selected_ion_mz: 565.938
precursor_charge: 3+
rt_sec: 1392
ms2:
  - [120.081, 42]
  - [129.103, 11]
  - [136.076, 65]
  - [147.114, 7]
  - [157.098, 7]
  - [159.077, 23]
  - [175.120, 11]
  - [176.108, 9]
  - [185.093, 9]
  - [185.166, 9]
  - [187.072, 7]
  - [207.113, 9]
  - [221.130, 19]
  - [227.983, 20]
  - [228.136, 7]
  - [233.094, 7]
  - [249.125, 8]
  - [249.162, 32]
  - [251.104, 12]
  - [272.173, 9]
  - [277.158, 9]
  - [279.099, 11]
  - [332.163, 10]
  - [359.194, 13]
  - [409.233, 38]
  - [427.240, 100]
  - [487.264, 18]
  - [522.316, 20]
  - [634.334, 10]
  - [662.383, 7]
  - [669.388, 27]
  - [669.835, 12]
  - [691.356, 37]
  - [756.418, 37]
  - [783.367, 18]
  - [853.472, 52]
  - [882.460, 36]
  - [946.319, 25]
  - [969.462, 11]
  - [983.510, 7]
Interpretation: YLFSSESVTEGHPDK (prob. 0.90)
Elemental formula: C75H110N18O27; Share of listed intensity explained: 25%; From protein: S-adenosylmethionine synthase (metK, A0A4P6HGM5); Residues: 8-22
Peak labels: 120.081 immonium F; 129.103 y1-H2O; 136.076 immonium Y; 147.114 y1; 249.162 a2; 277.158 b2; 359.194 y3; 783.367 y7; 969.462 y9
Another precursor seems to contribute: YDPSFLPHR/2 at m/z 566.29, with 175.120 y1; 279.099 b2; 409.233 y3; 522.316 y4; 669.388 y5; 756.418 y6; 853.472 y7

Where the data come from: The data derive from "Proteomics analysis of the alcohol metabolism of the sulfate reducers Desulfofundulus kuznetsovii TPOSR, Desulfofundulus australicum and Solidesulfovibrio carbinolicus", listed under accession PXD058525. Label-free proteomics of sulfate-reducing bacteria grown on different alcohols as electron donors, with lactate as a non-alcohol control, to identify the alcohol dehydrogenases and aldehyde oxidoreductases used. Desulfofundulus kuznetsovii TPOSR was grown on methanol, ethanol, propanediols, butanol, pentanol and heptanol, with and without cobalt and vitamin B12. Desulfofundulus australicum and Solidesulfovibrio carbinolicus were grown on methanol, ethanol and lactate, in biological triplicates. Recorded for this sample: material: cells; genotype: wild type; treatment: electron donor: methanol; dose: 20 mM; medium: sulfate basal medium with cobalt and vitamin B12; time: mid-exponential phase. For digestion, trypsin was used. Measured on Orbitrap Exploris 480 (HCD).